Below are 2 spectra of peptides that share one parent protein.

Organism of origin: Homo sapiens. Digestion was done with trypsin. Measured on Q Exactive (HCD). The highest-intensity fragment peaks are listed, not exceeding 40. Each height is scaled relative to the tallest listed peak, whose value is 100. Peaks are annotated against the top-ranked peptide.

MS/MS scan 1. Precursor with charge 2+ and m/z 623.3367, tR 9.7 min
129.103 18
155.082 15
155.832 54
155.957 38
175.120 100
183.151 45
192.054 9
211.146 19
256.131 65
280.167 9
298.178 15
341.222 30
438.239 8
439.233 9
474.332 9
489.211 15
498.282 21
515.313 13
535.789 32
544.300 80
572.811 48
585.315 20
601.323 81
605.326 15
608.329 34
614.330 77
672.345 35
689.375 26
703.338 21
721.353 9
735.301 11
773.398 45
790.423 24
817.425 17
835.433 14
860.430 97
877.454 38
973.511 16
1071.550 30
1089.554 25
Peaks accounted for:
* 175.12 = y1
* 515.31 = y4
* 689.38 = y6
* 790.42 = y7
* 877.45 = y8
* 439.23 = y8^2
* 544.30 = y10^2
* 572.81 = y11^2
* 256.13 = b3
* 1071.55 = b11
* 498.28 = y4-NH3
* 585.32 = y5-NH3
* 672.35 = y6-NH3
* 773.40 = y7-NH3
* 860.43 = y8-NH3
* 973.51 = y9-NH3
* 535.79 = y10-NH3^2
* 438.24 = b5-H2O
* 614.33 = prec-H2O^2
* 155.08 = GP internal
* 183.15 = PL-CO internal
* 211.15 = PL internal
* 280.17 = PLS-H2O internal
* 298.18 = PLS internal
Sequence: TGPLSTSSPSRR
Confidence: 99%

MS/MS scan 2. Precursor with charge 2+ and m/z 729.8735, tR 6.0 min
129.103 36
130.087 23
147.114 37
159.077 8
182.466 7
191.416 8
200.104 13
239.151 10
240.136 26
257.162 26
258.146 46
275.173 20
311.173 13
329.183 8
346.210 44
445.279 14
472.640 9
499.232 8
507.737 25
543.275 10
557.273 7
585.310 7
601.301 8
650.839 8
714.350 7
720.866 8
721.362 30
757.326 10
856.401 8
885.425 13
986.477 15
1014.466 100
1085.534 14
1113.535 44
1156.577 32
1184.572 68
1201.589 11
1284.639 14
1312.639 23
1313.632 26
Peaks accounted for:
* 147.11 = y1
* 275.17 = y2
* 346.21 = y3
* 445.28 = y4
* 1201.59 = y11
* 601.30 = y11^2
* 650.84 = y12^2
* 159.08 = b2
* 258.15 = b3
* 585.31 = b6
* 714.35 = b7
* 885.43 = b9
* 1014.47 = b10
* 507.74 = b10^2
* 1113.54 = b11
* 557.27 = b11^2
* 1184.57 = b12
* 1312.64 = b13
* 129.10 = y1-H2O
* 130.09 = y1-NH3
* 257.16 = y2-H2O
* 329.18 = y3-NH3
* 240.14 = b3-H2O
* 986.48 = a10
* 1085.53 = a11
* 1156.58 = a12
* 1284.64 = a13
* 720.87 = prec-H2O^2
* 721.36 = prec-NH3^2
* 200.10 = AQ internal
* 1313.63 = b13 13C
Sequence: ASVGNREGNEVAQK
Confidence: 99%

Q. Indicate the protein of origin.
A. Structure-specific endonuclease subunit SLX4 (SLX4, Q8IY92).